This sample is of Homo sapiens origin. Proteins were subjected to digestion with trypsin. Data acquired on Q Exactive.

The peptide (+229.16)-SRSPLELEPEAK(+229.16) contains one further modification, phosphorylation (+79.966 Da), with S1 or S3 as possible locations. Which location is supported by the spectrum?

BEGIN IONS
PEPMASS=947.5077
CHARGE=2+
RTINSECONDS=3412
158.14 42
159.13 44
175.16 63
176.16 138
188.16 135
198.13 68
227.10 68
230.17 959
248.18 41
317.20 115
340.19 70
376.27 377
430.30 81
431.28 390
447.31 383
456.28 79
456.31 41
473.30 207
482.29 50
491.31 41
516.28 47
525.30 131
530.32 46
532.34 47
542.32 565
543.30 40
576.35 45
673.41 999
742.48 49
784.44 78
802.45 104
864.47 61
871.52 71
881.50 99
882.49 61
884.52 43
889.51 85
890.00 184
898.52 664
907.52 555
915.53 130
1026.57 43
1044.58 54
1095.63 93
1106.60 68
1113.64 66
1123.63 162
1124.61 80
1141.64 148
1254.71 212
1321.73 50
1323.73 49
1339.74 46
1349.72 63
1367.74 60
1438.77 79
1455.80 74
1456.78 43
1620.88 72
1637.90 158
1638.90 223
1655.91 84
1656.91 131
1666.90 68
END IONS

S3 accounts for b1 at 317.20 and b2 at 473.30, which S1 cannot do. The site is S3, that is, (+229.16)-SRS(+79.97)PLELEPEAK(+229.16).

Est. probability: 99%
Annotation: 673.41 is y4, 230.17 is tag ion, 898.52 is p-H3PO4^2, 542.32 is b3-H3PO4, 447.31 is y2, 376.27 is y1, 1254.71 is y9, 473.30 is b2, 1123.63 is b8-H3PO4, 915.53 is y6, 317.20 is b1, 802.45 is y5, 881.50 is b6-H3PO4, 456.28 is b2-NH3, 784.44 is y5-H2O, 340.19 is internal-PLE, 227.10 is internal-EP, 1349.72 is b10-H3PO4, 1044.58 is y7, 1323.73 is y10-H3PO4, 576.35 is y3, 1026.57 is y7-H2O